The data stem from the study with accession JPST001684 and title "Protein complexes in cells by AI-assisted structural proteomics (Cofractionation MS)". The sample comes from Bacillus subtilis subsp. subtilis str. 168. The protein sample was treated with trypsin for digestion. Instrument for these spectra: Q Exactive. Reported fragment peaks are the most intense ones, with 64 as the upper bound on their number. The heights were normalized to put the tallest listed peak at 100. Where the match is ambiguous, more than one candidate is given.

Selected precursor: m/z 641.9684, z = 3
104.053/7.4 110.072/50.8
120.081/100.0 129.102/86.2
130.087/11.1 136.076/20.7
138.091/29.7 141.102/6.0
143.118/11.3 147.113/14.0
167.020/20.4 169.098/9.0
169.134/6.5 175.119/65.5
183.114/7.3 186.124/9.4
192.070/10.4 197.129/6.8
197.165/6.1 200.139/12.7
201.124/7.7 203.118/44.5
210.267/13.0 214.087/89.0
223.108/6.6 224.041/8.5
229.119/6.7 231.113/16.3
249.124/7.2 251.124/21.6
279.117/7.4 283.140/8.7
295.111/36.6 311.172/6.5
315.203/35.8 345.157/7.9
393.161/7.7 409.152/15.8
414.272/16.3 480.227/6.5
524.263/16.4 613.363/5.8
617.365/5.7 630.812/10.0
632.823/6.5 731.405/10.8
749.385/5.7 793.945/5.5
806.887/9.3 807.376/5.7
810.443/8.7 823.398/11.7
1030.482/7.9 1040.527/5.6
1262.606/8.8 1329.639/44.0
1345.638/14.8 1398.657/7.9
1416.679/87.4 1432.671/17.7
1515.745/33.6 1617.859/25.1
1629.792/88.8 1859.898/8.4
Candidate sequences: {"FM[+15.9949]NVSPANPGWFNRDR": "90%"}
PTMs: oxidation on M2 | Elemental formula: C85H122N26O24S | Precursor mass error: -0.6 ppm | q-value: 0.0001 | Organism: Bacillus subtilis | Order not shown by the fragments: F1-M2, P6-N8, P9-D15
Assigned peaks: 104.053 imm. M, 120.081 imm. F, 141.102 int. PA-CO, 169.098 int. PA, 175.119 y1, 231.113 b2-CH4SO, 283.140 int. PAN, 295.111 b2, 345.157 b3-CH4SO, 409.152 b3, 524.263 y8²⁺, 806.887 y14-NH3²⁺, 1030.482 y8-NH3, 1329.639 y11, 1398.657 y12-H2O, 1416.679 y12, 1515.745 y13, 1629.792 y14